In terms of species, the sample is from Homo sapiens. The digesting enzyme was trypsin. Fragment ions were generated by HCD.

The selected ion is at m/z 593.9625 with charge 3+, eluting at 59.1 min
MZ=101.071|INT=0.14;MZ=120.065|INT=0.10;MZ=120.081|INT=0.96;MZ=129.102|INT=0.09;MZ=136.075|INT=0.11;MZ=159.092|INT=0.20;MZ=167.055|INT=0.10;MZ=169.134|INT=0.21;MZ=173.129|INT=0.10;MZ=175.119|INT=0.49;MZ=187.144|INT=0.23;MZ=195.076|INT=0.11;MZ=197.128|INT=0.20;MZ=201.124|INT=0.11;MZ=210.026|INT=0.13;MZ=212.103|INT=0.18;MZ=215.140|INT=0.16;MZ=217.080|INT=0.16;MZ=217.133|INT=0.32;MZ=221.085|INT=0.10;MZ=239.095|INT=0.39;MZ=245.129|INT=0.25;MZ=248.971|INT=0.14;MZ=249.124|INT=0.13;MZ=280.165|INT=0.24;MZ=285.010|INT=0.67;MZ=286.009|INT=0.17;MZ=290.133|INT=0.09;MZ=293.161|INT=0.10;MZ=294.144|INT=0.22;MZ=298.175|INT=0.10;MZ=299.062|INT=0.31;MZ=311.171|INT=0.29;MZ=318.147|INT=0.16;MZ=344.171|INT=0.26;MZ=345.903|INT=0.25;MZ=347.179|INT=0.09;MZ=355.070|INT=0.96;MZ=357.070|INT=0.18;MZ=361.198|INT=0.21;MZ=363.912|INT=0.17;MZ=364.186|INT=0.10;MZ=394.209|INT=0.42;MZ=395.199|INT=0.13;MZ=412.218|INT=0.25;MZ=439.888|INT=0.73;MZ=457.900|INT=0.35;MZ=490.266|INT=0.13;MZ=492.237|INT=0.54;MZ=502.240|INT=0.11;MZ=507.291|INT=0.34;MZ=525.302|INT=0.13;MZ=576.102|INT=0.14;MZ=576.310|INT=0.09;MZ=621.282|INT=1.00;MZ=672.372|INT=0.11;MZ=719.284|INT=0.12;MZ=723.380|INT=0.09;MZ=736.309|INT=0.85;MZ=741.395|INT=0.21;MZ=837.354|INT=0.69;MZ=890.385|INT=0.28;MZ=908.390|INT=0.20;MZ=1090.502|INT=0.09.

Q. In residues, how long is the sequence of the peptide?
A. Peptide length = 15 residues.

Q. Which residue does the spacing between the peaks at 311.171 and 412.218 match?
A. Spacing 101.047 -> threonine (T), residue mass 101.048.

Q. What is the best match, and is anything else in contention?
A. NPVTIFSLATN[Deamidated]EMWR, 99%

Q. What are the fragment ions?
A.
F immonium 120.081
W immonium 159.092
internal PV-CO 169.134
internal VT-CO 173.129
y1 175.119
internal TI-CO 187.144
b2-NH3 195.076
internal PV 197.128
internal VT 201.124
b2 212.103
internal TI 215.140
internal TN[Deamidated] 217.080
internal PVT-H2O 280.165
b3-H2O 293.161
b3-NH3 294.144
internal PVT 298.175
b3 311.171
y2-NH3 344.171
y2 361.198
b4-H2O 394.209
b4 412.218
y3 492.237
y8-H2O²⁺ 502.240
b5-H2O 507.291
b5 525.302
y4 621.282
b6 672.372
y5-NH3 719.284
y5 736.309
b7-H2O 741.395
y6 837.354
y7-H2O 890.385
y7 908.390
y9-H2O 1090.502

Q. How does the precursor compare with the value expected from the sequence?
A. Computed m/z 593.9627, giving -0.3 ppm error.

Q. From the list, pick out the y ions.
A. y1, y2, y3, y4, y5, y6 and y7.